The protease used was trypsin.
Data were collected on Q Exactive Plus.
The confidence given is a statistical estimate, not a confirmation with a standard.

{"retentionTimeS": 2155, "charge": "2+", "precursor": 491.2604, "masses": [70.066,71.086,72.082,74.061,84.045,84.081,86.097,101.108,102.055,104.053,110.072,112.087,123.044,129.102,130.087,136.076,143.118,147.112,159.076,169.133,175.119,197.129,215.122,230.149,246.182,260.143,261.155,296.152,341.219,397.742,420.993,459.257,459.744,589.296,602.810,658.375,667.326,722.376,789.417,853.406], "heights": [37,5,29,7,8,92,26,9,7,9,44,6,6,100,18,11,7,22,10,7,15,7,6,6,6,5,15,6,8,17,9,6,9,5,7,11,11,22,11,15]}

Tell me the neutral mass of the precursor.
Computed: 980.506 Da. Method: (m/z − 1.00728) × 2.

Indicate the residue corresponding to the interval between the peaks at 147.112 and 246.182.
The two peaks differ by 99.070; this matches valine (V), residue mass 99.068.

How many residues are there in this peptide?
Number of residues: 8.

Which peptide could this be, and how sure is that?
KMSEIM(+15.99)VK
Posterior probability: 99%
Other contenders: none in contention

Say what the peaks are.
72.082  immonium V
84.045  immonium E-H2O
84.081  immonium K-NH3
86.097  immonium L/I
101.108  a1
102.055  immonium E
104.053  immonium M
129.102  y1-H2O
130.087  y1-NH3
147.112  y1
246.182  y2
260.143  b2
459.257  precursor-CH4SO 2+
589.296  b5
658.375  y6-CH4SO
722.376  y6
789.417  y7-CH4SO
853.406  y7

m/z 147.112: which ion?
Assignment for m/z 147.112: y1, i.e. the last residue (K), charge 1+.

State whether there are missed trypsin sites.
The peptide has 1, after K1.